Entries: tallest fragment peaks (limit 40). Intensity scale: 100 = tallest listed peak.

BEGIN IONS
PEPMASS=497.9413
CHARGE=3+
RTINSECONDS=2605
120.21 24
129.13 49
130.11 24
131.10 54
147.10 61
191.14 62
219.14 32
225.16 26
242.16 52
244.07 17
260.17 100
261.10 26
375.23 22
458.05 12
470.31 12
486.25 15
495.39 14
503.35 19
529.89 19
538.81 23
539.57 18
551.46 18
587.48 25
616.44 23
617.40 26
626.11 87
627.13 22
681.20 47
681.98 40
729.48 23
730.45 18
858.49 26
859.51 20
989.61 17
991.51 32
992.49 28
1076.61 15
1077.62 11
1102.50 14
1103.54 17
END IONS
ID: LQSSSMELLKDIK (99%)
Molecular formula: C64H114N16O22S | Calculated mass: 1490.8014 Da | Share of listed intensity explained: 55% | Bond coverage: 9 of 12 | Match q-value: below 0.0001 | Source protein: E3 ubiquitin-protein ligase TRIM31 (Trim31, Q8R0K2) | Species: Mus musculus | Neutral mass: 1490.802 Da | Residues the ladder does not order: L1-Q2, S5-M6
Labelled peaks:
ion	m/z
y2	260.17
y11++	626.11
y1	147.10
y2++	131.10
b2	242.16
y1-H2O	129.13
y7	858.49
b2-NH3	225.16
y6	729.48
y9++	538.81
y5	616.44
y3	375.23
y9-H2O++	529.89
y4	503.35
y8 or b9	989.61
y6+++	244.07
y9	1076.61
y8++ or b9++	495.39
y9 M+1	1077.62

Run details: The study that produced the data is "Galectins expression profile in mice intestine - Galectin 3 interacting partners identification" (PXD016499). Origin (species): Mus musculus. Recorded for this sample: strain: C57BL/6; material: jejunum enterocytes. Cleaved with trypsin. Fragmentation technique: HCD. Fragment tolerance: 0.5 m/z.